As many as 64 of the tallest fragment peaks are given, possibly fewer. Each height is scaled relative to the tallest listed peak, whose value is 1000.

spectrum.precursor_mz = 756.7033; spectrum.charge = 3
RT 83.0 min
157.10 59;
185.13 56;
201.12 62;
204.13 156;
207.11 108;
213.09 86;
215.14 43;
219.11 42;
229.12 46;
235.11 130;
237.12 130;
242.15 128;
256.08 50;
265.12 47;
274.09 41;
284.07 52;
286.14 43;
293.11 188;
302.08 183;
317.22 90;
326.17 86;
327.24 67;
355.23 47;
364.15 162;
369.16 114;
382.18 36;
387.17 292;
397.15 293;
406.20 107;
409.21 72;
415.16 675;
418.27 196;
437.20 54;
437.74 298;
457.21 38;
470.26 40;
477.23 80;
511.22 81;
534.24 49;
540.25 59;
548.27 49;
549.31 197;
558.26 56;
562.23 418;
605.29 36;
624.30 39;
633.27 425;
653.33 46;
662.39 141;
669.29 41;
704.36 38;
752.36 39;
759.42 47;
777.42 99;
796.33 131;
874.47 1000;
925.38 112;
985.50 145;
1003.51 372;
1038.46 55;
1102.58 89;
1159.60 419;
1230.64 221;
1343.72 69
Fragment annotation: y2+ +GK (204.13), y3+ +L (317.22), y4+ +T (418.27), y5+ +M (549.31), y6+ +I (662.39), y7+ +D (777.42), y8+ +P (874.47), y8++ (437.74), y9+ +E (1003.51), y10+ +V (1102.58), y11+ +G (1159.60), y12+ +A (1230.64), y13+ +L (1343.72), b3+ +C[Pyro-carbamidomethyl]GT (302.08), b4+ +L (415.16), b5+ +F (562.23), b6+ +A (633.27), b7+ +Y (796.33), b8+ +E (925.38), b9+ +L (1038.46), y4-NH3++ (201.12), y9-H2O+ (985.50), b3-H2O+ (284.07), b4-H2O+ (397.15), a3+ (274.09), a4+ (387.17), a5+ (534.24), int GV (157.10), int LA (185.13), int AY-CO (207.11), int PD (213.09), int TL (215.14), int FA (219.11), int VE (229.12), int AY (235.11), int LAG (242.15), int YE-CO (265.12), int GVE (286.14), int YE (293.11), int VEP (326.17), int AYE (364.15), int FAY (382.18), int YEL (406.20), int PDIM (457.21), int AYEL (477.23), int FAYE (511.22), int PDIMT (558.26)
Best candidate: C[Pyro-carbamidomethyl]GTLFAYELAGVEPDIMTLGK (70%); or other (30%)

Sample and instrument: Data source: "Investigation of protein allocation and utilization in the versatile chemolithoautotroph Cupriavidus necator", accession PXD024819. Source organism: Cupriavidus necator H16. Experimental condition: strain: H16 (DSM 428); genome: GCA_000009285.2; material: whole cells; setting: chemostat steady state; medium: minimal medium, ammonium limitation (fructose carbon source); dilution rate: 0.25 per hour. The peptides come from proteins digested with trypsin. Instrument: Q Exactive HF, HCD.